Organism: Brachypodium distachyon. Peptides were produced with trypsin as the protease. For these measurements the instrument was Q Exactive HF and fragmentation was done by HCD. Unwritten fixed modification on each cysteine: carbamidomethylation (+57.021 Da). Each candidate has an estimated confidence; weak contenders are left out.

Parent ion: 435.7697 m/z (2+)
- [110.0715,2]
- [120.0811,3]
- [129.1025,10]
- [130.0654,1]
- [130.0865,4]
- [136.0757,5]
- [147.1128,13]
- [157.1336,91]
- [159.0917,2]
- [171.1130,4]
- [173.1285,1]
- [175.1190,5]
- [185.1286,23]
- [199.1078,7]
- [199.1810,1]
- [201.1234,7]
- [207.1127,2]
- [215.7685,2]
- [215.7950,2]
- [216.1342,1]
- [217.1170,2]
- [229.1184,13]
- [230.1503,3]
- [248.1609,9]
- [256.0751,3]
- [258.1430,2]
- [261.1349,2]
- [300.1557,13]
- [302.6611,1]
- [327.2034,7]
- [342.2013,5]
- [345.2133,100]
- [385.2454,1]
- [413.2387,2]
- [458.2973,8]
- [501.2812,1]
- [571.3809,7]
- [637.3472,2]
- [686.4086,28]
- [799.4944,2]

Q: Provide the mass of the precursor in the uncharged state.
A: M = (m/z − 1.00728) × 2 = 869.525 Da.

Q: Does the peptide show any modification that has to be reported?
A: No reportable modification.

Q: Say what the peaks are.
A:
147.1128	y1
248.1609	y2
345.2133	y3
458.2973	y4
571.3809	y5
686.4086	y6
799.4944	y7
185.1286	b2
300.1557	b3
413.2387	b4
129.1025	y1-H2O
130.0865	y1-NH3
230.1503	y2-H2O
327.2034	y3-H2O
157.1336	a2
385.2454	a4
171.1130	internal PT-CO
199.1078	internal PT
201.1234	internal LD-CO
229.1184	internal LD
342.2013	internal LDL

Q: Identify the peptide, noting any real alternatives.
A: ALDLIPTK
Estimated probability: 0.99

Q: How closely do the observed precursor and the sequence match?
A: Since the calculated m/z is 435.7684, the error works out to +3.0 ppm.

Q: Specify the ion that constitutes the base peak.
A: The ion at m/z 345.2133 is y3, corresponding to the last 3 residues (PTK), charge 1+.

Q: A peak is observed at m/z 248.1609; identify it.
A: The m/z 248.1609 peak is y2, meaning the last 2 residues (TK), charge 1+.

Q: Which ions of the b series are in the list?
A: b2, b3 and b4.